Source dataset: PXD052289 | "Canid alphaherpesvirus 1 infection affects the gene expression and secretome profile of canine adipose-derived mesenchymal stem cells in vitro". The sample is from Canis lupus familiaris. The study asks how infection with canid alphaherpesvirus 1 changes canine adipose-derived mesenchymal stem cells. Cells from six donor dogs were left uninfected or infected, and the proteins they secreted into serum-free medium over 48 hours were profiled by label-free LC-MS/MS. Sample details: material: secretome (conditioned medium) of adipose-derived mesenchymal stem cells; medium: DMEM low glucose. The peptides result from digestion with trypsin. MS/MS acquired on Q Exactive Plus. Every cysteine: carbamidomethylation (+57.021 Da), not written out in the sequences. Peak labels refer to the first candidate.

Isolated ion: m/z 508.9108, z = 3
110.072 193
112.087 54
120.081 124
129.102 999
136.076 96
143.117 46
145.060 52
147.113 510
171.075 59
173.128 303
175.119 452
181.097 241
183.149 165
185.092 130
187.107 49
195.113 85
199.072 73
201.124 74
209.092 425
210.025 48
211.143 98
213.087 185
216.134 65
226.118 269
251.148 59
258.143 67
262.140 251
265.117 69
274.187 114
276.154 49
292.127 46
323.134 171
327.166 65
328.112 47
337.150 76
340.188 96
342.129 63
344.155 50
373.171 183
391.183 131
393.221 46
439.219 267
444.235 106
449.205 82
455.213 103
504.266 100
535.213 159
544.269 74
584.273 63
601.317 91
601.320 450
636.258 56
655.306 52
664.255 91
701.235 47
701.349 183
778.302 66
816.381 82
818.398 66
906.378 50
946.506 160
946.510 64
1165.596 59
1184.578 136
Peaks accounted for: 147.11 [y1], 262.14 [y2], 391.18 [y3], 504.27 [y4], 601.32 [y5], 544.27 [y9 2+], 1184.58 [y10], 226.12 [b2], 129.10 [y1-H2O], 373.17 [y3-H2O], 209.09 [b2-NH3], 323.13 [b3-H2O], 535.21 [b5-H2O], 664.26 [b6-H2O], 778.30 [b7-H2O], 328.11 [int DPD], 340.19 [int PIE], 342.13 [int PDE], 455.21 [int PIED]
Rank 1: QPDPDENKPIEDK
Probability correct: 99%
Competing matches: n/a
Formula: C64H101N17O26 | Calculated mass: 1523.7104 Da | Intensity explained: 48% | Protein match: Calpastatin (CAST, A0A8C0N720) | Location: 673-685 | Taxon: Canis lupus | Residues the ladder does not order: Q1-P2, D5-K8